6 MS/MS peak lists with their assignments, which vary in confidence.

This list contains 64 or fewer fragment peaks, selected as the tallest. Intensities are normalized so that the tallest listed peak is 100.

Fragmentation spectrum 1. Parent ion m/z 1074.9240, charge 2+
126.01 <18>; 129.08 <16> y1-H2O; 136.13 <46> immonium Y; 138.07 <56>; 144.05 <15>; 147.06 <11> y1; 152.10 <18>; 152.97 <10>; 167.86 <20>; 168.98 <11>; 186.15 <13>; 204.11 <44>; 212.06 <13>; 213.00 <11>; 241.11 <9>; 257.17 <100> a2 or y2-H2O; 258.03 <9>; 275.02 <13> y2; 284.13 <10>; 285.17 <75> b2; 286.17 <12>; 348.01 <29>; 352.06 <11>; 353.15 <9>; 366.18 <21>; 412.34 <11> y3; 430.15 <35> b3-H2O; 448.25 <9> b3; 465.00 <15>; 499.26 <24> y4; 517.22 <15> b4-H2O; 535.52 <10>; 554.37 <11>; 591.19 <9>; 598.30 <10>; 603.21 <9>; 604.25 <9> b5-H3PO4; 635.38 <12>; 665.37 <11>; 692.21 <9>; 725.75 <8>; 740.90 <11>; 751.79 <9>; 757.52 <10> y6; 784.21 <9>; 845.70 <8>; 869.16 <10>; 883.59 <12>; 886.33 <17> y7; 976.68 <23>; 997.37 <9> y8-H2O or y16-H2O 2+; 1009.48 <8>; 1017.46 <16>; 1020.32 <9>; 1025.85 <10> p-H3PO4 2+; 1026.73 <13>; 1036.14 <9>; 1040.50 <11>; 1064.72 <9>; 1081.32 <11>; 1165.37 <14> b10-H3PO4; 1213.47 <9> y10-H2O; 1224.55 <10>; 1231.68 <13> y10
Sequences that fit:
1) HFYSS[Phospho]SESEEEEESHKK - 0.45
2) HFYSSS[Phospho]ESEEEEESHKK - 0.25
3) HFYS[Phospho]SSESEEEEESHKK - 0.20
Positional isomers that this scan does not fully resolve.
Protein match: SH3-containing GRB2-like protein 3-interacting protein 1 (Sgip1, Q8VD37)
Location: 100-116
Precursor neutral mass: 2147.833 Da

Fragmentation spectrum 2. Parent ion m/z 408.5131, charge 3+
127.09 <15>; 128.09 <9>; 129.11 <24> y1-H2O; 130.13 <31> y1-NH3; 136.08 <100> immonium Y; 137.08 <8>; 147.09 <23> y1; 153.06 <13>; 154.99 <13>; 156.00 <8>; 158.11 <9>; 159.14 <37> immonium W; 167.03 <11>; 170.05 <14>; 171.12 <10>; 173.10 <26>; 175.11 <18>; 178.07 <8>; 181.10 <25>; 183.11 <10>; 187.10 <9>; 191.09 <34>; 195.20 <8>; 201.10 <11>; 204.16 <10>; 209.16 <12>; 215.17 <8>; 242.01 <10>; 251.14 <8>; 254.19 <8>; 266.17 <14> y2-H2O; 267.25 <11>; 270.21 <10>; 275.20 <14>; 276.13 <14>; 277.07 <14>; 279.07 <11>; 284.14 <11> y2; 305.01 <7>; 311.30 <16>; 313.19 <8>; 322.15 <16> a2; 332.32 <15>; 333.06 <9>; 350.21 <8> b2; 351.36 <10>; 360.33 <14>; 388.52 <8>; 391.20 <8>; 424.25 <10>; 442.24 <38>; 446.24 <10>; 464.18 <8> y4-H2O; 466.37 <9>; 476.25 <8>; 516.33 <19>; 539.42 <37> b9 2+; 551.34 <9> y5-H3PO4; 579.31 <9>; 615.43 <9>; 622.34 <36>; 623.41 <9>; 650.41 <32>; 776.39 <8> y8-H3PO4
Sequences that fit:
1) YWGPAS[Phospho]PTHK - 0.95
Formula: C54H75N14O17P
Bonds covered: 3 of 9
Protein match: Epidermal growth factor receptor kinase substrate 8-like protein 2 (Eps8l2, Q99K30)
Location: 568-577
Precursor neutral mass: 1222.517 Da
Order not fixed by the main ion series: Y1-W2, G3-T8

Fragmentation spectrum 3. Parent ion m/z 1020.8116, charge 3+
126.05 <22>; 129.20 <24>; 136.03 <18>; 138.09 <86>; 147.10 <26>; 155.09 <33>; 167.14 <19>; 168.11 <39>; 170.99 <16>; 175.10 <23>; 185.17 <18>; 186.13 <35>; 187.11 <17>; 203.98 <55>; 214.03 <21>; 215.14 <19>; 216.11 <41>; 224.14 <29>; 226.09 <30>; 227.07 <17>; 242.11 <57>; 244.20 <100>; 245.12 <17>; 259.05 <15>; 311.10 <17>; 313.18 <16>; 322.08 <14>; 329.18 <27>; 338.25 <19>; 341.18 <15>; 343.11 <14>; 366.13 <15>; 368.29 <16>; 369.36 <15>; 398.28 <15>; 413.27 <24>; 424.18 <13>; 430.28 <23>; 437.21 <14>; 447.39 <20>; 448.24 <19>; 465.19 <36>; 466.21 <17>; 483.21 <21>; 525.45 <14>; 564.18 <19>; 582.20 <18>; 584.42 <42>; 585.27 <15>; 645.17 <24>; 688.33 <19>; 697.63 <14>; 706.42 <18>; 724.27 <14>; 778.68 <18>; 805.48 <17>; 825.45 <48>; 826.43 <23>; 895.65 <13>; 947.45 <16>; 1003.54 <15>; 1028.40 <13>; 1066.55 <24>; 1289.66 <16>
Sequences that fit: no confident match
Precursor neutral mass: 3059.413 Da

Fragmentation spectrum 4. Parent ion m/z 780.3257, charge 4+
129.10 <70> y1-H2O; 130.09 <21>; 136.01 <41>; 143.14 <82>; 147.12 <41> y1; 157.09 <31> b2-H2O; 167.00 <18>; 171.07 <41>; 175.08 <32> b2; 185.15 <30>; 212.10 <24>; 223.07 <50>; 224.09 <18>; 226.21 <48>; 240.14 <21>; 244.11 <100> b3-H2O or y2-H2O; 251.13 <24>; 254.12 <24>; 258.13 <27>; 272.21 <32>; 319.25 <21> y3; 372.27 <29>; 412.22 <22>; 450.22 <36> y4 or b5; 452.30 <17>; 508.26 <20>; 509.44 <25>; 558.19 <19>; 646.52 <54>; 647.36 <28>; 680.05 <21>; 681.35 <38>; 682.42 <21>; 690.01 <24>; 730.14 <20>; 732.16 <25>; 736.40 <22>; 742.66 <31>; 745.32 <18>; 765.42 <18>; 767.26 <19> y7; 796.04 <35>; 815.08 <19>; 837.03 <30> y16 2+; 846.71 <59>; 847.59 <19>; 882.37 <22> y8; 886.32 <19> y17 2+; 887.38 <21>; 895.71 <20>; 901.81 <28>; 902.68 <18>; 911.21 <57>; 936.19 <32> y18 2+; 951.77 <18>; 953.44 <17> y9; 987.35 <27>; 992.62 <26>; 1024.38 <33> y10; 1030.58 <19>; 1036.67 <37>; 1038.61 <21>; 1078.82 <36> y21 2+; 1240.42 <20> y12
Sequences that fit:
1) SSSSTTASSS[Phospho]PSTVVHSAHSEAADSTEMGDK - 0.35
2) SSSSTTAS[Phospho]SSPSTVVHSAHSEAADSTEMGDK - 0.10
3) SSS[Phospho]STTASSSPSTVVHSAHSEAADSTEMGDK - 0.10
4) SSSS[Phospho]TTASSSPSTVVHSAHSEAADSTEMGDK - 0.10
5) other - 0.35
Positional isomers that this scan does not fully resolve.
Precursor neutral mass: 3117.274 Da

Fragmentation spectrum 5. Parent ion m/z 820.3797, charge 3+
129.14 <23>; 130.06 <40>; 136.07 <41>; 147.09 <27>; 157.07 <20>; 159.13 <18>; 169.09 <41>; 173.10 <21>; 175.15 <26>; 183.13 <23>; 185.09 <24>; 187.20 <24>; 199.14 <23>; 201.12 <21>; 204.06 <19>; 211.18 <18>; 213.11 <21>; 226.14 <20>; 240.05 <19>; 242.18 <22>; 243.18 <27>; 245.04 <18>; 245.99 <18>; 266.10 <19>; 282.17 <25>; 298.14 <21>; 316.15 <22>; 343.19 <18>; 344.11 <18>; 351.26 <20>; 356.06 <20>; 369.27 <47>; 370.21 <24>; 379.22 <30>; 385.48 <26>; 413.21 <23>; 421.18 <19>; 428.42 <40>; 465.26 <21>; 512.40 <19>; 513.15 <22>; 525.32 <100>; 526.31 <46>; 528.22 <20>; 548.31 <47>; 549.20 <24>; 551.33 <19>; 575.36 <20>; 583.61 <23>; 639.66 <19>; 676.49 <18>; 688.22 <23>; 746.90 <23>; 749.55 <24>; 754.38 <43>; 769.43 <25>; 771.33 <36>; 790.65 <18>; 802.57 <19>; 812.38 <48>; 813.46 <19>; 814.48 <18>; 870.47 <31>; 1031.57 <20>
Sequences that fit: unidentified
Precursor neutral mass: 2458.117 Da

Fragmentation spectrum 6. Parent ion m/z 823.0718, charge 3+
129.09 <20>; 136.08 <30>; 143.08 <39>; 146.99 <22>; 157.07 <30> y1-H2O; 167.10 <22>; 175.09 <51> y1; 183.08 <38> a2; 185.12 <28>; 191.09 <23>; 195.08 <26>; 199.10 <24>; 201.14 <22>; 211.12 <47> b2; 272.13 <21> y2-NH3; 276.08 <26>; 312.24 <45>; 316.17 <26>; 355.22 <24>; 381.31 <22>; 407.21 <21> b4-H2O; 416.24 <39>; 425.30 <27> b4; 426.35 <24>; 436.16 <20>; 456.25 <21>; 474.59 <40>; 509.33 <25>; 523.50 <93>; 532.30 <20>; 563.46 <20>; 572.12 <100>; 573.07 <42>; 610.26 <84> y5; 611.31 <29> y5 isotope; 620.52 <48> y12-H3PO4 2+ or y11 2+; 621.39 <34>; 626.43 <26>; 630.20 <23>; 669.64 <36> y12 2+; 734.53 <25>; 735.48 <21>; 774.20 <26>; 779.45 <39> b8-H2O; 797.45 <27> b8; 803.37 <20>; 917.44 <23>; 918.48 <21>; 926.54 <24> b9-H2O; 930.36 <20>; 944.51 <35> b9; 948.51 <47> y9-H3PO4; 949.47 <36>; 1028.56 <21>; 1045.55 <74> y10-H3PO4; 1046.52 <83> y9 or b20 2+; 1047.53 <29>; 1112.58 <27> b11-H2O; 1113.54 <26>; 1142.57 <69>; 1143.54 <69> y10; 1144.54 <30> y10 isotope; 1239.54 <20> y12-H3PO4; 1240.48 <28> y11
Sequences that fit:
1) IPITPTSSFVSPPPPTAS[Phospho]PHSNR - 0.90
2) IPITPTSSFVSPPPPT[Phospho]ASPHSNR - 0.05
Positional isomers that this scan does not fully resolve.
Formula: C107H168N29O36P
Bonds covered: 9 of 22
Protein match: Interferon regulatory factor 2-binding protein 2 (Irf2bp2, E9Q1P8)
Location: 372-394
Precursor neutral mass: 2466.194 Da
Order not fixed by the main ion series: I1-P2, I3-T4, P5-S8, V10-S11, P14-S18, P19-N22

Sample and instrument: Sample organism: Mus musculus. Run on Orbitrap Fusion Lumos. Fragment tolerance: 0.5 m/z.